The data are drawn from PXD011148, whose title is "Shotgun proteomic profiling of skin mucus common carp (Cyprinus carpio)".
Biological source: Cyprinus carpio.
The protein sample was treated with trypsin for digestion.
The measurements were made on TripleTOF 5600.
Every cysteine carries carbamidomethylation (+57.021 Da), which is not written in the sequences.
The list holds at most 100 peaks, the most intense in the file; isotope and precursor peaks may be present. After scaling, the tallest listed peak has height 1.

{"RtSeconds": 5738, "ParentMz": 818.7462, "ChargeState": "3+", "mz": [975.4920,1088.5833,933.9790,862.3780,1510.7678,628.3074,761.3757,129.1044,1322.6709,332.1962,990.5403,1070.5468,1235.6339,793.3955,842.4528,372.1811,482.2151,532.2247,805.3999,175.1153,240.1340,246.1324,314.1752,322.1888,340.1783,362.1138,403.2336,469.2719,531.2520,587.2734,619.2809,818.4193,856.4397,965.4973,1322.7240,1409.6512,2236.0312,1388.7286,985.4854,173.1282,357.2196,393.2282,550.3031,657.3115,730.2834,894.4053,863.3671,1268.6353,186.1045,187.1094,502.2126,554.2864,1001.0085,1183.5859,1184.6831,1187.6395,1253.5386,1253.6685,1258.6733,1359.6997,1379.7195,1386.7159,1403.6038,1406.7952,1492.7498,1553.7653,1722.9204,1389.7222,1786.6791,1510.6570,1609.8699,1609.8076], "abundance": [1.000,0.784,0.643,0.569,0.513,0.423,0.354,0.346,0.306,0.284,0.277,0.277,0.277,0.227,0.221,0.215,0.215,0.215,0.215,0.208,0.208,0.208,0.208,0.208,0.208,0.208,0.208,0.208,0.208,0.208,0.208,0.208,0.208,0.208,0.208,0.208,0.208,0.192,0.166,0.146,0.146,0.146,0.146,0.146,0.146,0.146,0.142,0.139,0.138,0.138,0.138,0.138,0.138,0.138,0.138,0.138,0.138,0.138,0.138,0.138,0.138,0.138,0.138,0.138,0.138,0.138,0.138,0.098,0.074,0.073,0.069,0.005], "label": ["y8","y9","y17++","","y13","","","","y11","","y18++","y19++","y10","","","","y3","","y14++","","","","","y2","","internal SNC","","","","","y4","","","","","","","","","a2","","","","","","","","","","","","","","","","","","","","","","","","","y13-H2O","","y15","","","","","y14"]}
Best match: ISNCLGSLVTSSFILTAAHCFR
Conf.: near certain, 99%
Mods: only the fixed ones | Monoisotopic mass: 2453.2195 Da | Matched intensity: 35% | Backbone bonds with an ion: 13 of 21 | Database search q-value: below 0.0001 | Neutral mass: 2453.217 Da | Order not fixed by the main ion series: I1-N3, G6-S7, T10-S11, L15-A18, F21-R22